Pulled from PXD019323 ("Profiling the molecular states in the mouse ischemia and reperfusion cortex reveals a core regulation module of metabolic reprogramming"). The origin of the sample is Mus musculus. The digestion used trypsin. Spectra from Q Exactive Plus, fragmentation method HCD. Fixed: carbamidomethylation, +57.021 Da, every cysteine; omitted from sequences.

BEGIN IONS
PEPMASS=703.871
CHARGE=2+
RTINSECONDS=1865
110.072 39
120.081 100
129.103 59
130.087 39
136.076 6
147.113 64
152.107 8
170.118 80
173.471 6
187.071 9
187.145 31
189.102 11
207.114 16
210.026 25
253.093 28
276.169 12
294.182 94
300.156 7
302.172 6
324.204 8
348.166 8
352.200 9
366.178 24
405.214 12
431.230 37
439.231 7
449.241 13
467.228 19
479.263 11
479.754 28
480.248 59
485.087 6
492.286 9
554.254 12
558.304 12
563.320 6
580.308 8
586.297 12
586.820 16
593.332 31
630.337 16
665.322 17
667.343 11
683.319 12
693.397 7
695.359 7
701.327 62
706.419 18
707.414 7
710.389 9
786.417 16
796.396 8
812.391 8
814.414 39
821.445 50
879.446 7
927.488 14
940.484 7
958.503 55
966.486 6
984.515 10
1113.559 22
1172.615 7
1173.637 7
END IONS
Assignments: [(147.113, "y1 +K"), (294.182, "y2 +F"), (480.248, "y4 +GE"), (593.332, "y5 +I"), (706.419, "y6 +I"), (821.445, "y7 +D"), (958.503, "y8 +H"), (479.754, "y8++"), (586.820, "y9++ +K(hib)"), (630.337, "y10++ +S"), (449.241, "b3 +FSK(hib)"), (586.297, "b4 +H"), (701.327, "b5 +D"), (814.414, "b6 +I"), (927.488, "b7 +I"), (984.515, "b8 +G"), (1113.559, "b9 +E"), (129.103, "y1-H2O"), (130.087, "y1-NH3"), (276.169, "y2-H2O"), (405.214, "y3-H2O"), (940.484, "y8-H2O"), (431.230, "b3-H2O"), (683.319, "b5-H2O"), (796.396, "b6-H2O"), (207.114, "a2"), (558.304, "a4"), (786.417, "a6"), (695.359, "prec-NH3++"), (187.071, "internal-GE"), (253.093, "internal-HD"), (300.156, "internal-IGE"), (302.172, "internal-SK(hib)"), (324.204, "internal-K(hib)H-CO"), (352.200, "internal-K(hib)H"), (366.178, "internal-HDI"), (439.231, "internal-SK(hib)H"), (467.228, "internal-K(hib)HD"), (479.263, "internal-HDII"), (554.254, "internal-SK(hib)HD"), (580.308, "internal-K(hib)HDI"), (110.072, "immonium H"), (120.081, "immonium F")]
Assignment: FSK(hib)HDIIGEFK, probable, 90%
Share of listed intensity explained: 80% | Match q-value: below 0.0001 | Species: Mus musculus | Order taken from the database: none